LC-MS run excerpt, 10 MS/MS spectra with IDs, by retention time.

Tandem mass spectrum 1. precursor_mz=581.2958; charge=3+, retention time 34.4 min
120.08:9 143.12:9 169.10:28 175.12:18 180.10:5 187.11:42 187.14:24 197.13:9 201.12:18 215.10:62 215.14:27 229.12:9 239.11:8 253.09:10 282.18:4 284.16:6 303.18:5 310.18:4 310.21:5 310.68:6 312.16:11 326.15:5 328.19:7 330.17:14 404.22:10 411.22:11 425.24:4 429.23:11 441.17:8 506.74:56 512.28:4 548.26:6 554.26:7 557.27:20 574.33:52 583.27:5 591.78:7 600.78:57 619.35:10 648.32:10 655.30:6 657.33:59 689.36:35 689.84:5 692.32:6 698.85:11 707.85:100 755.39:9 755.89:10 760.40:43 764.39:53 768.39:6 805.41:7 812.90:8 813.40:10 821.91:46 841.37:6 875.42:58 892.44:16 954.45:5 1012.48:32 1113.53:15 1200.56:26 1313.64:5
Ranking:
- VDITLSTHDAN(+0.98)GLTQR 99%
Interpreted peaks: y13++ 707.85, b2 215.10, y12++ 657.33, y8 875.42, y11++ 600.78, y9++ 506.74, y14++ 764.39, y5 574.33, y15++ 821.91, y7 760.40, a2 187.11, y6 689.36, y9 1012.48, int(IT) 215.14, y11 1200.56, int(IT-CO) 187.14, y10++ 557.27, int(LS) 201.12, y1 175.12, y10 1113.53, int(DIT) 330.17, y13-H2O++ 698.85, int(DIT-H2O) 312.16, b4-H2O 411.22, b4 429.23, y3 404.22, y14-H2O++ isotope 755.89, y15-H2O++ isotope 813.40, int(HD) 253.09, y12-H2O++ 648.32, int(DI) 229.12, int(IT-H2O) 197.13, y14-H2O++ 755.39, y15-H2O++ 812.90, int(STHD) 441.17, int(TH) 239.11, y11-H2O++ 591.78, b3 328.19, y10-H2O++ 548.26, y2 303.18, y12 1313.64, int(STH) 326.15

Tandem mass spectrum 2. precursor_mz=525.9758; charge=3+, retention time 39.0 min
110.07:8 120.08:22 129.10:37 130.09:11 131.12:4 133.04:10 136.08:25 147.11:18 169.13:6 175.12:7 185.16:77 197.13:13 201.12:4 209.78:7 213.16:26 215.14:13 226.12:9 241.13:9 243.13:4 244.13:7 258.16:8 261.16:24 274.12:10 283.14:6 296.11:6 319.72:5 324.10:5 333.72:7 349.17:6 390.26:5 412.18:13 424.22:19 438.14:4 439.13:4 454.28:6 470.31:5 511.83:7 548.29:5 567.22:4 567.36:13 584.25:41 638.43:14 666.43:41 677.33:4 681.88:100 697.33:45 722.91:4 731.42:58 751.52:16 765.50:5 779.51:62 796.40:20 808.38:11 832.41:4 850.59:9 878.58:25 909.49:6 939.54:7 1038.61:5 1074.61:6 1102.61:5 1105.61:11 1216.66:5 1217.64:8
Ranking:
- IVTRPVLVLC(+57.02)YNK picked at isotope +1 99%
Interpreted peaks: y11++ 681.88, a2 185.16, b7 779.51, y12++ 731.42, y5 697.33, b6 666.43, y4 584.25, y1-H2O 129.10, b2 213.16, b8 878.58, Imm-Y 136.08, y2 261.16, y6 796.40, y3 424.22, y1 147.11, a7 751.52, a6 638.43, b5 567.36, int(PV) 197.13, y9 1105.61, y1-NH3 130.09, Imm-C(cam) 133.04, int(LC(+57.02)) 274.12, a8 850.59, int(TR) 258.16, y2-NH3 244.13, b6++ 333.72, int(PV-CO) 169.13, int(VTRP) 454.28, y7 909.49, y5++ 349.17, int(C(+57.02)Y-CO) 296.11, int(C(+57.02)Y) 324.10, b7++ 390.26, b4 470.31, int(VT) 201.12, int(C(+57.02)YN) 438.14, y4-NH3 567.22, y12-NH3++ 722.91

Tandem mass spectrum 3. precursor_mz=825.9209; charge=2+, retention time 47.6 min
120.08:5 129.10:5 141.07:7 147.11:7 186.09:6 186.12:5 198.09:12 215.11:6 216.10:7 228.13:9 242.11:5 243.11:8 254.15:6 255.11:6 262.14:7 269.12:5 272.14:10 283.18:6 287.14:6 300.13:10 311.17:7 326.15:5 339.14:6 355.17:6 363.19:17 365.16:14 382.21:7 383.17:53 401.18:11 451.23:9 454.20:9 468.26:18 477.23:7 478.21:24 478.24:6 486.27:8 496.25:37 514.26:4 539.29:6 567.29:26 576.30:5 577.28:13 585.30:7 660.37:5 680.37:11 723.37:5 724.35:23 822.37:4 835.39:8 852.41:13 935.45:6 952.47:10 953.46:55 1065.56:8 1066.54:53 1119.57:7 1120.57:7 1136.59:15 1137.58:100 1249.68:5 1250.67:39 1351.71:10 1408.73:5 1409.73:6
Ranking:
- GGAGGTIALTQFVN(+0.98)TDK 99%
Interpreted peaks: y10 1137.58, y8 953.46, b6-H2O 383.17, y9 1066.54, y11 1250.67, b7-H2O 496.25, b8-H2O 567.29, y4 478.21, y6 724.35, y3 363.19, y5 577.28, y7 852.41, int(GGT-H2O) 198.09, b6 401.18, b9-H2O 680.37, b5 300.13, y12 1351.71, a5 272.14, y7-NH3 835.39, a7 486.27, b4 243.11, y2 262.14, y10-H2O isotope 1120.57, int(GGT) 216.10, b8 585.30, y1 147.11, y8++ 477.23, y10-H2O 1119.57, b3 186.09, a4 215.11, int(AGGT) 287.14, y13 isotope 1409.73, y8-H2O 935.45, y1-H2O 129.10, Imm-F 120.08, y13 1408.73, b7 514.26

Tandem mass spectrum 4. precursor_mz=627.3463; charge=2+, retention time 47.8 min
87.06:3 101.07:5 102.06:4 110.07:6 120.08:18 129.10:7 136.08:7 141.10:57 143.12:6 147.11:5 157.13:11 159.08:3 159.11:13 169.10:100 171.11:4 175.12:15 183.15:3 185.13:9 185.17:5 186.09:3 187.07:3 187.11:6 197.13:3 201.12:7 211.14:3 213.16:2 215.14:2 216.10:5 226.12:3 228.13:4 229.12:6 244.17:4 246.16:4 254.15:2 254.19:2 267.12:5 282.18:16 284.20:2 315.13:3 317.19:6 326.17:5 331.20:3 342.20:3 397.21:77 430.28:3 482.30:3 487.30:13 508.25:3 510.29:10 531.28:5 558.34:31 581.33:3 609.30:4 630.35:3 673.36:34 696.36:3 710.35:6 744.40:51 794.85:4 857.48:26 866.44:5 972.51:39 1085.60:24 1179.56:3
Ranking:
- (+26.02)-AALDLADAGIAAR 85%
Interpreted peaks: b2 169.10, b4 397.21, a2 141.10, y8 744.40, y10 972.51, y7 673.36, y6 558.34, y9 857.48, y11 1085.60, b3 282.18, y1 175.12, y5 487.30, int(AL-CO) 157.13, b5 510.29, int(AL) 185.13, int(LD-CO) 201.12, y3 317.19, int(LD) 229.12, int(GI-CO) 143.12, int(GI) 171.11, y2 246.16, int(AD) 187.07, int(LDL) 342.20, b6 581.33, int(AD-CO) 159.08, a5 482.30, int(ADAG) 315.13, y4 430.28, b7 696.36, a3 254.19

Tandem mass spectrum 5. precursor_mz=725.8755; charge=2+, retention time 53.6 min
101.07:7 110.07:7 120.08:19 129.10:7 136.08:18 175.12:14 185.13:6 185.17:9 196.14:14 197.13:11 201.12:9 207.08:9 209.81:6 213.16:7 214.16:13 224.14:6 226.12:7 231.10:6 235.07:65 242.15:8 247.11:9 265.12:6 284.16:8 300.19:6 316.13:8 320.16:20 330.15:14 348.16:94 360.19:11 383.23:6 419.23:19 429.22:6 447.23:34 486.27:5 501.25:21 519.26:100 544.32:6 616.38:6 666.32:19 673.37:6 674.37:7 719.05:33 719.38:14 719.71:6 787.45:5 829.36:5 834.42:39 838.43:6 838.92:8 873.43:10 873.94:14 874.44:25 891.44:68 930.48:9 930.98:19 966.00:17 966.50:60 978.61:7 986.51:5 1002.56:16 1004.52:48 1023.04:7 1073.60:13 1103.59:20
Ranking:
- M(+15.99)SLVLGPAFPW(+31.99)GK 85%
Interpreted peaks: y4 519.26, b3 348.16, y8 891.44, b2 235.07, y9 1004.52, y7 834.42, b4 447.23, y4-H2O 501.25, a3 320.16, y10 1103.59, y5 666.32, a4 419.23, Imm-F 120.08, b3-H2O 330.15, int(SL) 201.12, a2 207.08, int(LV-CO) 185.17, int(PW(+31.99)) 316.13, b3-CH4SO 284.16, int(GPA) 226.12, int(LV) 213.16, y1-H2O 129.10, b4-H2O 429.22, b4-CH4SO 383.23, int(SLV) 300.19

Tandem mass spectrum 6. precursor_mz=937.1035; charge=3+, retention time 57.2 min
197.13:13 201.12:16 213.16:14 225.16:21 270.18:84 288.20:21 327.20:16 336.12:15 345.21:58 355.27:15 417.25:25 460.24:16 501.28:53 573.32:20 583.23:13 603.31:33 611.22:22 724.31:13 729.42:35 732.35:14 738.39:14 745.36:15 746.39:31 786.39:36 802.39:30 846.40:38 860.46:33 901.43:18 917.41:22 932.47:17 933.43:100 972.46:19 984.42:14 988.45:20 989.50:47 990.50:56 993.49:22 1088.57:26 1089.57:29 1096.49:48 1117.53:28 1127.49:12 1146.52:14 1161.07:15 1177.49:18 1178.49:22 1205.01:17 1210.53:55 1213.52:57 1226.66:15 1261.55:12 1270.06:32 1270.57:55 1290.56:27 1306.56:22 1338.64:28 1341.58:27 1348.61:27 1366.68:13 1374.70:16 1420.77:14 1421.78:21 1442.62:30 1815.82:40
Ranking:
- LGVLGDWDHPYLTMNYSNEADELR picked at isotope +1 99%
Interpreted peaks: y8 933.43, b3 270.18, y20++ 1213.52, y10 1210.53, y21++ isotope 1270.57, y9 1096.49, y15 1815.82, y7 846.40, y5 603.31, y21++ 1270.06, y12 1442.62, y11 1341.58, y3 417.25, b9 993.49, y2 288.20, y20-NH3++ 1205.01, int(GVLG) 327.20, y6 732.35, b12 1366.68, y21-NH3++ 1261.55, y18++ 1127.49

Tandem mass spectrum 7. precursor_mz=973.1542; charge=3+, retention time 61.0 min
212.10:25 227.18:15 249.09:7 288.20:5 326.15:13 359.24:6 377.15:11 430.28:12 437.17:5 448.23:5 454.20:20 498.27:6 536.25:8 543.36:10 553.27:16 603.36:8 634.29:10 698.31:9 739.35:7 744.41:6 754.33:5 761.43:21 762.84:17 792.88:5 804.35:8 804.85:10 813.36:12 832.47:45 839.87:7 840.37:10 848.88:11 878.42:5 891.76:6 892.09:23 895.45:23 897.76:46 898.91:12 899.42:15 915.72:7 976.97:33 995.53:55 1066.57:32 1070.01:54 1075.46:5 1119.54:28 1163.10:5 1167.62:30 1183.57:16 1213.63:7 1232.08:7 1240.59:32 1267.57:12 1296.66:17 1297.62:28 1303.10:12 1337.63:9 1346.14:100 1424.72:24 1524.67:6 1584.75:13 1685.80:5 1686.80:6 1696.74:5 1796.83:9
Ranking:
- LIPNNQVWRPC(+57.02)DGAETAYAW(+31.99)LAALR 90%
Interpreted peaks: y23++ 1346.14, y8 995.53, y18++ 1070.01, y23+++ 897.76, y7 832.47, y17++ 976.97, y21++ 1240.59, y9 1066.57, y10 1167.62, y22++ 1297.62, y19++ 1119.54, int(PN) 212.10, y13 1424.72, y6 761.43, int(PNNQ) 454.20, y11 1296.66, int(PNNQV) 553.27, y20++ 1183.57, y16++ isotope 899.42, b2 227.18, int(PNN) 326.15, y16++ 898.91, y4 430.28, y5 543.36, y16 1796.83, y23-NH3++ 1337.63, int(PNNQVW) 739.35, y21-NH3++ 1232.08, y6-NH3 744.41, y3 359.24, y8++ 498.27, y2 288.20

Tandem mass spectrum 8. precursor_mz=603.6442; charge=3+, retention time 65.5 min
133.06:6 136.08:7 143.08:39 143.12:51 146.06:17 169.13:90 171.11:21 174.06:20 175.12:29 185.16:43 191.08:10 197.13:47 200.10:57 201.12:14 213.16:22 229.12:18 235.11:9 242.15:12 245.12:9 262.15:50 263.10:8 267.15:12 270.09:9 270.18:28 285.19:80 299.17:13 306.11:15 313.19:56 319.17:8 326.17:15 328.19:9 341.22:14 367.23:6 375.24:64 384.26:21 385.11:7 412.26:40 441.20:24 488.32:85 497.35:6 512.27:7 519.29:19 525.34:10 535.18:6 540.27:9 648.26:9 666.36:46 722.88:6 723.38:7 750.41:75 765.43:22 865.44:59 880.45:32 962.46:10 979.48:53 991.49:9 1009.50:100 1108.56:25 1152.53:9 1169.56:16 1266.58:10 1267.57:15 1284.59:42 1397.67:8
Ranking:
- AAGIVIDW(+3.99)NDFDLLSR 90%
Interpreted peaks: y4 488.32, a4 285.19, y6 750.41, y3 375.24, y7 865.44, b3 200.10, b4 313.19, y8 979.48, int(GI-CO) 143.12, y2 262.15, int(IV-CO) 185.16, y10 1284.59, b5 412.26, b2 143.08, y1 175.12, int(GIV) 270.18, int(IV) 213.16, int(GI) 171.11, a5 384.26, int(ID) 229.12, y9 1169.56, int(DW(+3.99)) 306.11, y10-NH3 1267.57, int(AGIV) 341.22, int(LS) 201.12, int(AGI) 242.15, y10-H2O 1266.58, b6 525.34, y8-NH3 962.46, y2-NH3 245.12, y9-NH3 1152.53, int(VID) 328.19, int(DF-CO) 235.11, y11 1397.67, int(DF) 263.10, a6 497.35, int(DW(+3.99)ND) 535.18

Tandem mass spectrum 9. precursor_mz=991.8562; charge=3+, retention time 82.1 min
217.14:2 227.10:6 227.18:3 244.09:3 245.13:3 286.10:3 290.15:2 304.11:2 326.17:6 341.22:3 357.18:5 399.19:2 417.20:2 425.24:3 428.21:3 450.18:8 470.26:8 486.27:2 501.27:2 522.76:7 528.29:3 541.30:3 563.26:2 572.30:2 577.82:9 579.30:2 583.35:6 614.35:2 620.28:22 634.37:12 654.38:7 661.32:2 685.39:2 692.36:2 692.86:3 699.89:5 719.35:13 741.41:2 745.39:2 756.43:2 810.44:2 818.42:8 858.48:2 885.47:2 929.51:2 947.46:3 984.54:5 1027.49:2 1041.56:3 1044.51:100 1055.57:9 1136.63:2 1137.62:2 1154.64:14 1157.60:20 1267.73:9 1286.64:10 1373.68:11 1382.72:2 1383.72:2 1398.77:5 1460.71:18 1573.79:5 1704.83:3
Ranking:
- LINELASSGVAVLMISSELPEVVGLC(+57.02)DR picked at isotope +2 99%
Interpreted peaks: y9 1044.51, y5 620.28, y10 1157.60, y13 1460.71, b12 1154.64, y6 719.35, y12 1373.68, y11 1286.64, b11 1055.57, b13 1267.73, b4 470.26, y7 818.42, y3 450.18, b6 654.38, y9++ 522.76, int(PE) 227.10, int(PEV) 326.17, b5 583.35, int(INE) 357.18, b10 984.54, b14 1398.77, y14 1573.79, y8 947.46, int(NE) 244.09, int(LM) 245.13, b3 341.22, y15 1704.83, b2 227.18, int(PEVV) 425.24, int(SSE-H2O) 286.10, int(NELA) 428.21, int(SSE) 304.11, b12-NH3 1137.62, y4 563.26, int(ISSE) 417.20, int(LM-CO) 217.14, b7 741.41, y10++ 579.30, b9 885.47, y2 290.15, y9-NH3 1027.49, b8-H2O 810.44, b12-H2O 1136.63

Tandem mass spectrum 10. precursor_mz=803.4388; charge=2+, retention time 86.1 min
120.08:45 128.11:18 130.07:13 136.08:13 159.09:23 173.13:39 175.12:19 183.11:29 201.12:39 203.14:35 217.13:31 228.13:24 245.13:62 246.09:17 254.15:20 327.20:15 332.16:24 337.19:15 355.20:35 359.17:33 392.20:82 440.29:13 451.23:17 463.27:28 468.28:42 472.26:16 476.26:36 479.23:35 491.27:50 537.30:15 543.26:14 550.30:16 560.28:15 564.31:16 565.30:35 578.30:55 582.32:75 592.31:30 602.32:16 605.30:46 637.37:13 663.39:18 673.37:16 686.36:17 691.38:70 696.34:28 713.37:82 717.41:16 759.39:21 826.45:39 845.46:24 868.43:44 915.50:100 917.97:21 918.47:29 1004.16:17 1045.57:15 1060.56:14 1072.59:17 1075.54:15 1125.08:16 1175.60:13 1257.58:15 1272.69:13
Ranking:
- ISPFFVPGSIINMIA 99%
Interpreted peaks: y9 915.50, int(PFF) 392.20, int(PGSIIN) 582.32, b6 691.38, int(PFFV) 491.27, Imm-F 120.08, int(PGSII) 468.28, a2 173.13, b2 201.12, y2 203.14, int(PGSI) 355.20, int(SPFF) 479.23, int(INM) 359.17, b5 592.31, b2-H2O 183.11, b8 845.46, int(SPF) 332.16, int(VPG) 254.15, a6 663.39, a5 564.31, int(IINM) 472.26, b6-H2O 673.37, b10 1045.57, b12 1272.69

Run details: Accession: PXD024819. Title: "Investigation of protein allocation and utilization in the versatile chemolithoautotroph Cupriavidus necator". Organism: Cupriavidus necator H16. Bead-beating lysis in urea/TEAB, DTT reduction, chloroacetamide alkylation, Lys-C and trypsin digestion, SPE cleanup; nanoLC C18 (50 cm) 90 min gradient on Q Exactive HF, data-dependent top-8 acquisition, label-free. The sample: strain: H16 (DSM 428); genome: GCA_000009285.2; material: whole cells; setting: chemostat steady state; medium: minimal medium, ammonium limitation (fructose carbon source); dilution rate: 0.25 per hour. The protease used was trypsin. Run on Q Exactive HF, fragmented with HCD.